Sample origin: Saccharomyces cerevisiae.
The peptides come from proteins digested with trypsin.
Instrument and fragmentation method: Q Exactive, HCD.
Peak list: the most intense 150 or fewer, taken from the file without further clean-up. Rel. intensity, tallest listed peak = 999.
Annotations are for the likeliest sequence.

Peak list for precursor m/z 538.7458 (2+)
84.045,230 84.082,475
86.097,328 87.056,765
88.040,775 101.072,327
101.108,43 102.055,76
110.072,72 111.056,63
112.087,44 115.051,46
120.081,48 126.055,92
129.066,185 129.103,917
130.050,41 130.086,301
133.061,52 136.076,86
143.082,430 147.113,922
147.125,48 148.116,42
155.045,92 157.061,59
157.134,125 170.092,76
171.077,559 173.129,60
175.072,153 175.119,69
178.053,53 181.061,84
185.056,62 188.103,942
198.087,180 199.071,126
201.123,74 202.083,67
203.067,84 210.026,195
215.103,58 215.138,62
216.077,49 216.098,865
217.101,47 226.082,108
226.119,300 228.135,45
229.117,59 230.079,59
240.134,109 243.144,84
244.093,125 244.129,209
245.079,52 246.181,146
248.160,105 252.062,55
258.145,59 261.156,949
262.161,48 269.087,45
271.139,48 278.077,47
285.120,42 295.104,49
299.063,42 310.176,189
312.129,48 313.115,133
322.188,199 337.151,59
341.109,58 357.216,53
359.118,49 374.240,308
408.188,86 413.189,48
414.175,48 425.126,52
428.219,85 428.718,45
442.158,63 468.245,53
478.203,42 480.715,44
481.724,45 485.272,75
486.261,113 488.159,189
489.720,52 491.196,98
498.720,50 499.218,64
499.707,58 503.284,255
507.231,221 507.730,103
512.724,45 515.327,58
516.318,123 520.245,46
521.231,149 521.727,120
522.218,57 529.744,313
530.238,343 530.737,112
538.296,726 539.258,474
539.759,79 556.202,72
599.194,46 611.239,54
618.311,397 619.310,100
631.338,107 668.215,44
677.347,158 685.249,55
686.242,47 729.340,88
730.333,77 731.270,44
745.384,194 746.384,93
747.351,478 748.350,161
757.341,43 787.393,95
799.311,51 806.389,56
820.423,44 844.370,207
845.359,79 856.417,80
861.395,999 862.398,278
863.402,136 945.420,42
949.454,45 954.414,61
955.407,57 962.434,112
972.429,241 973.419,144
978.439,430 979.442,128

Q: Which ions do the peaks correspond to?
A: [(147.113, "y1 +K"), (261.156, "y2 +N"), (374.240, "y3 +I"), (503.284, "y4 +E"), (618.311, "y5 +D"), (747.351, "y6 +E"), (861.395, "y7 +N"), (481.724, "y8++ +T"), (216.098, "b2 +NT"), (129.103, "y1-H2O"), (130.086, "y1-NH3"), (243.144, "y2-H2O"), (244.129, "y2-NH3"), (357.216, "y3-NH3"), (485.272, "y4-H2O"), (486.261, "y4-NH3"), (729.340, "y6-H2O"), (844.370, "y7-NH3"), (945.420, "y8-NH3"), (198.087, "b2-H2O"), (199.071, "b2-NH3"), (312.129, "b3-H2O"), (313.115, "b3-NH3"), (442.158, "b4-NH3"), (556.202, "b5-H2O"), (685.249, "b6-H2O"), (799.311, "b7-NH3"), (87.056, "a1"), (188.103, "a2"), (529.744, "prec-H2O++"), (530.238, "prec-NH3++"), (226.082, "int NE-H2O"), (228.135, "int IN"), (244.093, "int NE"), (245.079, "int ED"), (341.109, "int NED-H2O"), (359.118, "int NED"), (488.159, "int NEDE"), (84.045, "immonium E-H2O"), (84.082, "immonium K-NH3"), (86.097, "immonium L/I"), (88.040, "immonium D"), (101.108, "immonium K"), (102.055, "immonium E"), (148.116, "y1 13C"), (217.101, "b2 13C"), (262.161, "y2 13C"), (530.737, "prec-NH3++ 13C"), (619.310, "y5 13C"), (748.350, "y6 13C"), (862.398, "y7 13C"), (863.402, "y7 13C2")]

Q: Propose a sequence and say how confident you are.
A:
- NTNEDEINK (99%)

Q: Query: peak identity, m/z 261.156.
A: The peak at m/z 261.156 comes from y2, that is, the last 2 residues (NK), charge 1+.

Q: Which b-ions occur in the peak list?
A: b2.

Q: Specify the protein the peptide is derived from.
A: Uncharacterized protein YKL023W (YKL023W, P36103), residues 215 to 223.